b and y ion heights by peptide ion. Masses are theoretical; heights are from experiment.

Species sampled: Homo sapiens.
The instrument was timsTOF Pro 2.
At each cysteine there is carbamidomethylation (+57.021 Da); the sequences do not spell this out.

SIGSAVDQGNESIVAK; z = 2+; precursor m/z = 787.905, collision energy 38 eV
817.441;100.0 [y8]
345.177;87.3 [b4]
758.368;85.9 [b8]
416.214;83.2 [b5]
515.282;83.2 [b6]
317.218;81.9 [y3]
258.145;73.8 [b3]
646.377;71.8 [y6]
945.500;67.8 [y9]
630.309;66.5 [b7]
1159.595;65.8 [y11]
1060.527;65.1 [y10]
1374.686;57.0 [y14]
760.420;48.3 [y7]
815.389;36.2 [b9]
1230.632;35.6 [y12]
1058.475;14.8 [b11]
1357.659;6.0 [b14]

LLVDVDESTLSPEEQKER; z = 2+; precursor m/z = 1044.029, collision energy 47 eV
1432.691;100.0 [y12]
540.339;91.8 [b5]
1172.604;89.3 [b11]
441.271;79.2 [b4]
915.453;74.9 [y7]
655.366;54.7 [b6]
972.488;49.7 [b9]
784.409;39.6 [b7]
1002.485;38.4 [y8]
1303.649;12.0 [y11]

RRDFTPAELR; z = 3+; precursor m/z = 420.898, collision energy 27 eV
338.680;100.0 [b5++]
487.246;98.9 [b8++]
585.336;89.3 [y5]
676.353;75.1 [b5]
833.452;42.4 [y7]
686.383;36.7 [y6]
422.725;27.1 [b7++]
288.203;20.3 [y2]

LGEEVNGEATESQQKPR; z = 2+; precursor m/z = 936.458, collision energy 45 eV
429.198;100.0 [b4]
300.155;98.4 [b3]
828.373;97.6 [b8]
872.458;97.6 [y7]
743.416;66.9 [y6]
1344.650;48.4 [y12]
1230.607;45.2 [y11]
899.411;7.3 [b9]

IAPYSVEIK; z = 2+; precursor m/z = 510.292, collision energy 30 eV
575.340;100.0 [y5]
738.403;75.8 [y6]
282.181;56.3 [b3]
906.493;47.2 [y8]
835.456;46.8 [y7]
260.197;14.3 [y2]

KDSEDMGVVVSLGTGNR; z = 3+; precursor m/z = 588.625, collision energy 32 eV
818.386;100.0 [y16++]
530.753;81.5 [b10++]
961.430;65.9 [b9]
706.271;62.5 [b6]
346.183;60.6 [y3]
288.119;56.9 [b5++]
504.252;55.0 [y5]
617.337;52.1 [y6]
704.369;52.1 [y7]
862.361;49.3 [b8]
1060.498;47.4 [b10]
902.505;44.6 [y9]
763.293;44.1 [b7]
431.684;41.7 [b8++]
575.231;41.7 [b5]
803.437;35.5 [y8]
1147.530;34.6 [b11]
717.356;20.4 [y14++]

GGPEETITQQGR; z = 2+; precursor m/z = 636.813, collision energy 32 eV
803.437;100.0 [y7]
702.389;69.6 [y6]
932.480;50.9 [y8]
589.305;45.6 [y5]
1041.485;15.2 [b10]
1158.575;5.3 [y10]

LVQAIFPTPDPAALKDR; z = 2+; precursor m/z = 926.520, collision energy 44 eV
525.340;100.0 [b5]
770.452;70.6 [y7]
672.408;65.6 [b6]
1180.632;43.8 [y11]
412.255;42.5 [b4]
1327.700;41.9 [y12]

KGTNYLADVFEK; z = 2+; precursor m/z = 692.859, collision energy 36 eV
522.292;100.0 [y4]
423.224;93.1 [y3]
863.426;86.6 [b8]
287.171;73.7 [b3]
677.362;60.8 [b6]
962.494;59.0 [b9]
1256.616;55.8 [y11]
748.399;54.4 [b7]
821.440;52.1 [y7]
564.278;45.6 [b5]
1109.563;45.2 [b10]
708.356;44.7 [y6]
637.319;43.3 [y5]
1098.547;42.4 [y9]
1199.594;40.6 [y10]
401.214;35.0 [b4]
276.155;33.2 [y2]
1238.605;30.9 [b11]
984.504;5.1 [y8]

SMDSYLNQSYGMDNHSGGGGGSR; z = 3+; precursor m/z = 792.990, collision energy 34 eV
719.792;100.0 [y15++]
840.843;47.7 [y17++]
897.385;46.0 [y18++]
939.388;45.7 [b8]
584.202;45.2 [b5]
334.107;44.3 [b3]
697.286;39.8 [b6]
783.821;38.9 [y16++]
978.916;38.4 [y19++]
421.139;35.8 [b4]
594.744;35.5 [y13++]
547.258;34.9 [y7]
1079.946;34.7 [y21++]
1022.432;32.1 [y20++]
443.200;31.5 [y10++]
676.276;27.8 [y14++]
1189.483;27.8 [b10]
771.349;16.8 [y9]
634.290;14.2 [y8]
1188.481;10.5 [y13]
1026.420;6.0 [b9]

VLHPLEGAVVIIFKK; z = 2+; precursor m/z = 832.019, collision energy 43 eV
350.219;100.0 [b3]
689.398;53.8 [b6]
422.276;45.0 [y3]
560.355;44.1 [b5]
275.208;39.6 [y2]
916.525;36.3 [b9]
747.513;34.5 [y6]
1241.762;32.7 [b12]
1103.682;31.5 [y10]
1313.819;27.0 [y12]
974.640;24.6 [y9]
917.618;24.0 [y8]
535.360;23.7 [y4]
1216.766;19.2 [y11]
447.271;17.1 [b4]
846.581;16.8 [y7]
1388.830;16.2 [b13]
1128.678;13.8 [b11]
817.457;13.5 [b8]
648.444;12.6 [y5]
1015.594;9.6 [b10]

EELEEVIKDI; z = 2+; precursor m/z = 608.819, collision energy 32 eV
375.224;100.0 [y3]
488.308;59.3 [y4]
716.419;58.9 [y6]
958.546;53.4 [y8]
587.376;51.8 [y5]
372.177;49.1 [b3]
845.461;37.8 [y7]
259.092;37.6 [b2]
630.262;29.8 [b5]
247.129;25.9 [y2]
729.330;25.0 [b6]
1087.588;24.4 [y9]
1085.536;19.6 [b9]
501.219;15.7 [b4]
970.509;14.6 [b8]
842.414;12.5 [b7]

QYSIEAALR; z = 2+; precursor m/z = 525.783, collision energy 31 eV
763.362;100.0 [b7]
559.320;96.3 [y5]
672.404;85.9 [y6]
430.277;77.1 [y4]
759.436;71.1 [y7]